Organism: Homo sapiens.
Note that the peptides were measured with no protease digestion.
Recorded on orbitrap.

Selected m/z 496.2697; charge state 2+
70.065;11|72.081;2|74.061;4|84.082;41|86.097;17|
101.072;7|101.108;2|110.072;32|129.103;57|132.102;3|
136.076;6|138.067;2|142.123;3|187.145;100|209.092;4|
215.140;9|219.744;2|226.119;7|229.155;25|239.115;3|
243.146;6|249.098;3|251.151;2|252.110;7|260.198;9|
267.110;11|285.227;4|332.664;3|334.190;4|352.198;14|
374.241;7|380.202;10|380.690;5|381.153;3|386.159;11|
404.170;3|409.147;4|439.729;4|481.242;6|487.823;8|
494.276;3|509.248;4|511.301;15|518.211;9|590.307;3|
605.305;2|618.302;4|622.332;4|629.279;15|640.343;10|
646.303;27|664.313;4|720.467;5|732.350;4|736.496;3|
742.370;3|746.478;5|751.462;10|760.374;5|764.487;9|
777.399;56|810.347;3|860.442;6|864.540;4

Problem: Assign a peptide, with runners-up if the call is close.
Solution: {"TIHEHNKL": "high, 99%"}

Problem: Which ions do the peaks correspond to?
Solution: 74.06 (a1); 84.08 (imm. K-NH3); 86.10 (imm. L/I); 101.11 (imm. K); 110.07 (imm. H); 132.10 (y1); 187.15 (a2); 215.14 (b2); 239.12 (internal HE-CO); 243.15 (internal NK); 249.10 (internal HE-H2O); 251.15 (internal IH); 252.11 (internal HN); 260.20 (y2); 267.11 (internal HE); 334.19 (b3-H2O); 352.20 (b3); 374.24 (y3); 380.20 (y6-H2O²⁺); 380.69 (y6-NH3²⁺); 381.15 (internal EHN); 386.16 (internal HEH-H2O); 404.17 (internal HEH); 481.24 (b4); 494.28 (y4-NH3); 509.25 (internal EHNK); 511.30 (y4); 518.21 (internal HEHN); 590.31 (a5); 618.30 (b5); 622.33 (y5-H2O); 640.34 (y5); 732.35 (b6); 760.37 (y6-NH3); 777.40 (y6); 860.44 (b7)

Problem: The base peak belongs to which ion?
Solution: The peak at m/z 187.145 is the ion a2, which here means the first 2 residues (TI), charge 1+, minus CO.